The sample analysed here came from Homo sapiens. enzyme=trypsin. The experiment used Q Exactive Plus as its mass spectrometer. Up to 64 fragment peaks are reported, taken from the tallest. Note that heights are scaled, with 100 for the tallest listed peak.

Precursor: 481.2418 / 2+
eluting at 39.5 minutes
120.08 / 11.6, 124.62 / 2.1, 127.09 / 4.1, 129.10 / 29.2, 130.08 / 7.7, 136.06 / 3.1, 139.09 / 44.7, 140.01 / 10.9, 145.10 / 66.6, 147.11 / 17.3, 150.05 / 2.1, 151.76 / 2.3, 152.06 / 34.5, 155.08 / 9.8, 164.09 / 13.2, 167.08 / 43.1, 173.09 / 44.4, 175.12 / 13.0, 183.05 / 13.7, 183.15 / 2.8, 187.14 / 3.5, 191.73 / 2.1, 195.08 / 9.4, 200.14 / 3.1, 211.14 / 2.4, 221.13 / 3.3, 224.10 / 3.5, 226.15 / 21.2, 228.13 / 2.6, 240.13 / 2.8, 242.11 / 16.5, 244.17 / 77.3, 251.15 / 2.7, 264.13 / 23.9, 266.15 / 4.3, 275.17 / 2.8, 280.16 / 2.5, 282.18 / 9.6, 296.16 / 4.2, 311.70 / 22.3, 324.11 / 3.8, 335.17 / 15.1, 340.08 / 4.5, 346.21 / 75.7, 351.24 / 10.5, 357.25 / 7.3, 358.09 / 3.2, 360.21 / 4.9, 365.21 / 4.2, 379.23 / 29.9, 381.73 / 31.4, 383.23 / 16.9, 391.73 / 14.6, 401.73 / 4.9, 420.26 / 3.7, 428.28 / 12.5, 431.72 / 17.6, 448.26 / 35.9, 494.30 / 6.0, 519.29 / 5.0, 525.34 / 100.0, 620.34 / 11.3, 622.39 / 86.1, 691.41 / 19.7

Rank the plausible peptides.
TAS[Phospho]PPALPK (firm)

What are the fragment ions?
147.11 (y(1)+); 244.17 (y(2)+); 357.25 (y(3)+); 428.28 (y(4)+); 525.34 (y(5)+); 622.39 (y(6)+); 311.70 (y(6)++); 173.09 (b(2)+); 129.10 (y(1)-H2O+); 130.08 (y(1)-NH3+); 226.15 (y(2)-H2O+); 691.41 (y(7)-H3PO4+); 346.21 (y(7)-H3PO4++); 381.73 (y(8)-H3PO4++); 155.08 (b(2)-H2O+); 242.11 (b(3)-H3PO4+); 620.34 (b(7)-H3PO4+); 145.10 (a(2)+); 183.15 (int LP-CO); 211.14 (int LP); 266.15 (int PPA); 282.18 (int PAL); 379.23 (int PPAL)

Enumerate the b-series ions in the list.
b2.

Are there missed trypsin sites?
Missed cleavages: none.

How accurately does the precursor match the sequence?
Using the theoretical m/z of 481.2414, one obtains an error of +0.9 ppm.

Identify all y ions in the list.
y1, y2, y3, y4, y5 and y6.